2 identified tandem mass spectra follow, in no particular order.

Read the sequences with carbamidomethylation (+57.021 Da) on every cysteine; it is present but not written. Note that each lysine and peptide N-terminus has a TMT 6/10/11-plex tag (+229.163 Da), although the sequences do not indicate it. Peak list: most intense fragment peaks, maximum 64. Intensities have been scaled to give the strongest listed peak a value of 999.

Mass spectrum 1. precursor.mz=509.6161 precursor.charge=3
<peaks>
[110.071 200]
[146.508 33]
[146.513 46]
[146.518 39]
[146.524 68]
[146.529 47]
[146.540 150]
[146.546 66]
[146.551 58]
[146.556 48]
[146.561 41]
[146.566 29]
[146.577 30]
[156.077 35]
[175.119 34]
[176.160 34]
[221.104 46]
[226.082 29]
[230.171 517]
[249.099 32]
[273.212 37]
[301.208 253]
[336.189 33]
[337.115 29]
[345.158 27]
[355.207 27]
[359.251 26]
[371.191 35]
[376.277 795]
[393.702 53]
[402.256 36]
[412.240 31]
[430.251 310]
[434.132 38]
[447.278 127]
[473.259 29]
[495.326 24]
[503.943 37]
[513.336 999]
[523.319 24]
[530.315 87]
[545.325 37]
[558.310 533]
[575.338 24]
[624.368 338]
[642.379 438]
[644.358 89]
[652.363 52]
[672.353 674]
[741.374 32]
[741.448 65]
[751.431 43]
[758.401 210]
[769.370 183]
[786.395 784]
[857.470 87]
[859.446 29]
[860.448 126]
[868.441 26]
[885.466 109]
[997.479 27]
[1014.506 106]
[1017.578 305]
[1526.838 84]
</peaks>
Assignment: AQ[Deamidated]QNNVEHK - 98%
Peak annotations: 110.071 immonium H; 230.171 cleaved tag; 273.212 a1; 301.208 b1; 359.251 y1-NH3; 376.277 y1; 402.256 a2; 412.240 b2-H2O; 430.251 b2; 495.326 y2-H2O; 503.943 precursor-NH3^3; 513.336 y2; 530.315 a3; 558.310 b3; 624.368 y3-H2O; 642.379 y3; 644.358 a4; 672.353 b4; 741.448 y4; 758.401 a5; 769.370 b5-NH3; 786.395 b5; 857.470 a6; 868.441 b6-NH3; 885.466 b6; 997.479 b7-NH3; 1014.506 b7; 1526.838 precursor

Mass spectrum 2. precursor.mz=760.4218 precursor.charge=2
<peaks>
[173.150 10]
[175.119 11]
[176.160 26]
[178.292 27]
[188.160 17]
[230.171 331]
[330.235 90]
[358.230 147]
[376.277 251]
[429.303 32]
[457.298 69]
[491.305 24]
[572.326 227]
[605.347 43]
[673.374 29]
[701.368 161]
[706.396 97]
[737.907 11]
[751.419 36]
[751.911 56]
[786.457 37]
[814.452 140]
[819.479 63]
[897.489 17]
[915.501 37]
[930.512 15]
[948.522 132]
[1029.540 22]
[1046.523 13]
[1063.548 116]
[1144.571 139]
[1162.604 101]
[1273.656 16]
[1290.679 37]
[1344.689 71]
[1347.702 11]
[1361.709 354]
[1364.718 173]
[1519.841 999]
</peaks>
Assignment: QVDQ[Deamidated]LTNDK - 99%
Peak annotations: 230.171 cleaved tag; 330.235 a1; 358.230 b1; 376.277 y1; 429.303 a2; 457.298 b2; 491.305 y2; 572.326 b3; 605.347 y3; 673.374 a4; 701.368 b4; 706.396 y4; 751.419 precursor-H2O^2; 751.911 precursor-NH3^2; 786.457 a5; 814.452 b5; 819.479 y5; 897.489 b6-H2O; 915.501 b6; 930.512 y6-H2O; 948.522 y6; 1029.540 b7; 1046.523 y7-NH3; 1063.548 y7; 1144.571 b8; 1519.841 precursor

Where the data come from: Sampled organism(s): Mus musculus. Liver lysed in SDS buffer with light IAA; reversible oxidations reduced with DTT and alkylated with heavy IAA; TCA precipitation, Lys-C/trypsin digestion, TMT labelling, high-pH reverse-phase fractionation, nano-LC-MS/MS on Orbitrap Fusion Lumos; MaxQuant. Sample conditions: strain: C57BL/6J background; material: liver; tmt channels: wild type and ob/ob mouse livers. Protein digestion was performed with trypsin. Instrument of acquisition: Orbitrap Fusion Lumos. Fragment peaks have been charge-reduced to 1+ wherever their charge could be determined.